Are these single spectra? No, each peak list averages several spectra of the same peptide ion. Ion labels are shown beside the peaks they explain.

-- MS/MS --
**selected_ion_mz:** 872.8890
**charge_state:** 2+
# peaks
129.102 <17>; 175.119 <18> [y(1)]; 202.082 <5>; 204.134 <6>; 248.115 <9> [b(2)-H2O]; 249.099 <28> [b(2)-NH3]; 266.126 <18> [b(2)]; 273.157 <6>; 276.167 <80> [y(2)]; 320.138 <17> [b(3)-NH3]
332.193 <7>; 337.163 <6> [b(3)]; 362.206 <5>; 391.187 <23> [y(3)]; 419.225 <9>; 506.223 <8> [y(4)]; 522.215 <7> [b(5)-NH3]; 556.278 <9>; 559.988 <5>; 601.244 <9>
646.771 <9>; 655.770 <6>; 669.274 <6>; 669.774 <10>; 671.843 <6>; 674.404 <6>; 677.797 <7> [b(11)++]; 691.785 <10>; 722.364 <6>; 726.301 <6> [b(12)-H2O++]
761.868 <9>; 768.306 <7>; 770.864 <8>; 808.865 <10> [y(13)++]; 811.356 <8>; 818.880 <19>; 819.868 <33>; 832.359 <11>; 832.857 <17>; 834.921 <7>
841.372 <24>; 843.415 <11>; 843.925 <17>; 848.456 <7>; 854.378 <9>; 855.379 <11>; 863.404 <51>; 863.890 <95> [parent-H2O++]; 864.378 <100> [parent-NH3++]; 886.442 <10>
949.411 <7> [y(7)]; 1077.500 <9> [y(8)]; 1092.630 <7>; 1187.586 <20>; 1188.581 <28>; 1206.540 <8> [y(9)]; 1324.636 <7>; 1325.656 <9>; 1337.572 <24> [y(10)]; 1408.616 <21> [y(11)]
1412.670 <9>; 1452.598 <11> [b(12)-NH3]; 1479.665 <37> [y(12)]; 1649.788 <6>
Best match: QHAAMEKEQWN[Deamidated]DTR (good); else QHAAMEKEQ[Deamidated]WNDTR (speculative)
Modifications: deamidation on N11 | Intensity explained: 53% | Protein: UPF0482 protein YnfB (ynfB, P76170) | Protein's organism: Escherichia coli | Order taken from the database: E8-W10

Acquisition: Biological source: Escherichia coli. Fragmented by HCD.